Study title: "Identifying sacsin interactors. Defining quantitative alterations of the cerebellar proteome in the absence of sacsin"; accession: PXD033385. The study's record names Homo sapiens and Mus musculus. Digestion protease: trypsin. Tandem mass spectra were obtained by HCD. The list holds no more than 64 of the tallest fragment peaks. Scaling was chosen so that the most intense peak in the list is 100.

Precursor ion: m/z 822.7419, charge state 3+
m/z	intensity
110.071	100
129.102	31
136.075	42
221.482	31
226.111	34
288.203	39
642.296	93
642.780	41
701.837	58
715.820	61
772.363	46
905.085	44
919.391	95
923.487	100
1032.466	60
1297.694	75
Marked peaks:
  923.49 y9
  1297.69 y12 +NFI
  919.39 b9
  1032.47 b10 +L
  642.30 b12^2+ +HN
  715.82 b13^2+ +F
  772.36 b14^2+ +I
  110.07 imm(H)
  136.08 imm(Y)
Likeliest peptide: DAYRSGGPDLHNFISSGFVTLGR - 0.90
Modifications: none; Chemical formula: C109H164N32O34; Monoisotopic mass: 2465.2088 Da; Intensity explained: 71%; Backbone bonds with an ion: 6 of 22; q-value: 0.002; Neutral mass: 2465.204 Da